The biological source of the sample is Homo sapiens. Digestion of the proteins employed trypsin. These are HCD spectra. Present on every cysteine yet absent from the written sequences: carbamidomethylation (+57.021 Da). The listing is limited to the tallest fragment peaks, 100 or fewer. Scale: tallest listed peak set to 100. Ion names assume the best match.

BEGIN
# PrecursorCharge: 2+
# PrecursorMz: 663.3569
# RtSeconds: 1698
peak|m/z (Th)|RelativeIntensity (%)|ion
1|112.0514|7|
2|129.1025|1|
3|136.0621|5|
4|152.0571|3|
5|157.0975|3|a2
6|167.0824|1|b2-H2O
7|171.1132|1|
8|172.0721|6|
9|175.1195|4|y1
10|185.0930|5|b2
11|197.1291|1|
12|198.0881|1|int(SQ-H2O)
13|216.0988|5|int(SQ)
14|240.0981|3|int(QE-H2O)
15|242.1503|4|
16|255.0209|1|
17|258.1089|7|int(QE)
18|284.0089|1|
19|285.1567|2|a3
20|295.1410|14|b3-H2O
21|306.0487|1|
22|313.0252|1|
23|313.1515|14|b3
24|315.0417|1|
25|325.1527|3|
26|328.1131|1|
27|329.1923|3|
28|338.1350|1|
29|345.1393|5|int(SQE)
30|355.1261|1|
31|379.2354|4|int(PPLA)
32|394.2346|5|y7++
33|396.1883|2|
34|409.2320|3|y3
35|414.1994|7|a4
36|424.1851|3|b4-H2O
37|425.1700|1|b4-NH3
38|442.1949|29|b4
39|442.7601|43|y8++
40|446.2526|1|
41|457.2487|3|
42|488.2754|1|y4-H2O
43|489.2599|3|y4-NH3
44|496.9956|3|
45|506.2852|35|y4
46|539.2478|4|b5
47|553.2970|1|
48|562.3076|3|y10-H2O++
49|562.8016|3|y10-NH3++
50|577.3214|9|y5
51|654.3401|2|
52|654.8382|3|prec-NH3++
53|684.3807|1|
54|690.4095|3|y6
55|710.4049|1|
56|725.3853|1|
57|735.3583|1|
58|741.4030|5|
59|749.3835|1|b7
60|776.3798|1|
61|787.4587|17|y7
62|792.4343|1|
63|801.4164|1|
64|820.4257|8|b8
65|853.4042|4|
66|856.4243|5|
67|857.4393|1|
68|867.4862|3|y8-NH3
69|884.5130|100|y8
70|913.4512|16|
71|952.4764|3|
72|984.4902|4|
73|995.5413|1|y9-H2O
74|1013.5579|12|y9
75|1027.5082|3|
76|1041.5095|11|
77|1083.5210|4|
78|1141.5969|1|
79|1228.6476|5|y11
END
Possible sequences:
1. PSQEPPLAPPHR (high, 99%)
Modifications: none
Precursor error: +7.9 ppm
Backbone bonds with an ion: 10 of 11
Organism: Homo sapiens
Measured neutral mass: 1324.699 Da